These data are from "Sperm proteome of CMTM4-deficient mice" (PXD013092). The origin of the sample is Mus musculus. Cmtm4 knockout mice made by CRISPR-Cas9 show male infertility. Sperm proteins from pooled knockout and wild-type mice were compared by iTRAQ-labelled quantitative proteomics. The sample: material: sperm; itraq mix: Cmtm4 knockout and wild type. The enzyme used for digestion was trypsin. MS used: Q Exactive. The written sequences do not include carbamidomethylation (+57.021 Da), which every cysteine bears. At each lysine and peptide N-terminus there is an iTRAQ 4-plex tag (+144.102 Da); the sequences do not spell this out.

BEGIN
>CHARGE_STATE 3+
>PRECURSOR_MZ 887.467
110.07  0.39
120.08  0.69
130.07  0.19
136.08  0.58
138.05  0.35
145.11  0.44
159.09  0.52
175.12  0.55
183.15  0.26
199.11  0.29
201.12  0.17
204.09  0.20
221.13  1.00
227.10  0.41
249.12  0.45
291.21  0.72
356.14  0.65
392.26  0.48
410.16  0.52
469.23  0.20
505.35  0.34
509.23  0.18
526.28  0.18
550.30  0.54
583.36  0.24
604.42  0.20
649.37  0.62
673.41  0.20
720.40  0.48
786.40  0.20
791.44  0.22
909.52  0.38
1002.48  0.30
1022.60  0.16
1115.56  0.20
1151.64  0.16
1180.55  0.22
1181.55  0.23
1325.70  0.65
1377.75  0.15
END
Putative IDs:
1. ELYVAASEGSIAPILSEAQAHFGR (high, 90%)
Modified residues: only the fixed ones
Explained intensity: 39%
Backbone bonds with an ion: 9 of 23
Source protein: FAD synthase (Flad1, Q8R123)
Position in protein: 188-211
Taxon: Mus musculus
Residues the ladder does not order: E1-Y3, S7-A12, P13-I14, S16-E17, A18-G23
Annotated peaks:
110.07,H immonium
120.08,F immonium
136.08,Y immonium
145.11,tag ion
175.12,y1
550.30,b3
649.37,b4
720.40,b5
786.40,y7
791.44,b6
1002.48,y9
1115.56,y10
1325.70,y12